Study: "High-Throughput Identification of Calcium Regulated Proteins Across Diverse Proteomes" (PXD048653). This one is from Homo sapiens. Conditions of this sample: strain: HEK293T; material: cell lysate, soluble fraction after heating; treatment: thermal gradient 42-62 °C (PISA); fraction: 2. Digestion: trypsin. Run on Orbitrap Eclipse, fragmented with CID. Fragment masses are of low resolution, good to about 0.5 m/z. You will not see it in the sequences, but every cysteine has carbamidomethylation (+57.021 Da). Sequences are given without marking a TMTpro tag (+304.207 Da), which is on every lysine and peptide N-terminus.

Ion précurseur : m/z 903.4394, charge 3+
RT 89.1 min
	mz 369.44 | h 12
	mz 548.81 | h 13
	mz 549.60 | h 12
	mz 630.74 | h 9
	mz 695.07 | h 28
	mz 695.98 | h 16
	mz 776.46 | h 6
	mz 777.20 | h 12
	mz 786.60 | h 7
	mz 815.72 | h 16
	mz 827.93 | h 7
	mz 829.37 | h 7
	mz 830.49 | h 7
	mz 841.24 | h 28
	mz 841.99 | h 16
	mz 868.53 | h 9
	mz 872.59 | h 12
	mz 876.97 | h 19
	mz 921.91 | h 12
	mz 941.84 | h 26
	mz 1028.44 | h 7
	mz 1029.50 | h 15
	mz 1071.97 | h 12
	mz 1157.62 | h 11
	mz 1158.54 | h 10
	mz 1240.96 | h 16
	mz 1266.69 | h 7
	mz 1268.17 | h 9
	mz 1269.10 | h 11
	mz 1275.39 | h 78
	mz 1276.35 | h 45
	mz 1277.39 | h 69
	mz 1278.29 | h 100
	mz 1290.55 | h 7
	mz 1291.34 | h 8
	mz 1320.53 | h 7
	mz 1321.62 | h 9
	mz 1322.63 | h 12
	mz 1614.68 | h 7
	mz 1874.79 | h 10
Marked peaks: 1028.44 -> y8 | 1157.62 -> y9 | 1320.53 -> y10 | 369.44 -> b1++ | 548.81 -> b4++ | 630.74 -> b5++ | 695.07 -> b6++ | 776.46 -> b7++ | 841.24 -> b8++ | 1158.54 -> y9 isotope
Candidates: {"KVMEYEYEAEMEETYR": "90%"}
Precursor mass error: -1.6 ppm
Intensity explained: 18%
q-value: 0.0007
Order taken from the database: V2-E4, A9-R16